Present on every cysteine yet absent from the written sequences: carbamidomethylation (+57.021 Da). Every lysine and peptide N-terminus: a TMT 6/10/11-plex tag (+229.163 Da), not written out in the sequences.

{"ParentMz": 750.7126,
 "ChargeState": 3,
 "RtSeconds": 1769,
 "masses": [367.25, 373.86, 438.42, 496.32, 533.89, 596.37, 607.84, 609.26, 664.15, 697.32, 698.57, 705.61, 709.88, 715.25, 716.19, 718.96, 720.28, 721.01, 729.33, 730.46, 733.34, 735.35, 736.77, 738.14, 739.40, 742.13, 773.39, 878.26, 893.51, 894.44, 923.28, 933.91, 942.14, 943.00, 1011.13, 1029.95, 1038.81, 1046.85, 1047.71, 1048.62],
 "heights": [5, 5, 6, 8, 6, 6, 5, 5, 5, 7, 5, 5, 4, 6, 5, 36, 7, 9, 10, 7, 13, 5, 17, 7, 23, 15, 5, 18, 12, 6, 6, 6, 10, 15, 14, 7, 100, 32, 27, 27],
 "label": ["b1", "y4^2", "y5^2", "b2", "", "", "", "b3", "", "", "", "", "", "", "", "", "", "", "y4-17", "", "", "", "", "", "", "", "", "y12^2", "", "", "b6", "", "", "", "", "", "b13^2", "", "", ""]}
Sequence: HELQ(+0.98)ANCYEEVKDR
Assignment confidence: toss-up
Other candidates: HELQAN(+0.98)CYEEVKDR (toss-up)
Positional isomers that this scan does not fully resolve.
Taxon: Homo sapiens

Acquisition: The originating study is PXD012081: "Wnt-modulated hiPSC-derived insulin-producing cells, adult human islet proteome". The sample material stems from Homo sapiens. Protease: trypsin. Acquisition: CID on Orbitrap Fusion. Low-resolution MS/MS; allow 0.5 m/z on fragment masses.